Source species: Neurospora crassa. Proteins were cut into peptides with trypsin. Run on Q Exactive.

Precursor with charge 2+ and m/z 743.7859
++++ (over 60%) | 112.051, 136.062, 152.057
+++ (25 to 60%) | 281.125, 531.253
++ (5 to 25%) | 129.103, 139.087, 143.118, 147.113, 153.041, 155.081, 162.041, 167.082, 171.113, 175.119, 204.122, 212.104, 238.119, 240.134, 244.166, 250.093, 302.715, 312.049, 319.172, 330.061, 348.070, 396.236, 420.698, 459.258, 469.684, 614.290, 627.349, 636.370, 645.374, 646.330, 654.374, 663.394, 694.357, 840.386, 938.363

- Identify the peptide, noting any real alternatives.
    GLS(ph)PNPET(ph)PDGSR (0.99)

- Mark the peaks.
  143.12 -> a2; 171.11 -> b2; 175.12 -> y1; 240.13 -> b3-H3PO4; 319.17 -> y3; 420.70 -> y8-H3PO4++; 469.68 -> y8++; 531.25 -> y5; 614.29 -> y6-H3PO4; 840.39 -> y8-H3PO4; 938.36 -> y8

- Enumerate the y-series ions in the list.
  y1, y3, y5 and y8.

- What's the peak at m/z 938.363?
  The annotation at m/z 938.363 is y8, which stands for the last 8 residues (PETPDGSR), charge 1+.

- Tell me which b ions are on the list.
  b2.

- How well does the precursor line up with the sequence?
  With a calculated m/z of 743.7842, the error comes to +2.3 ppm.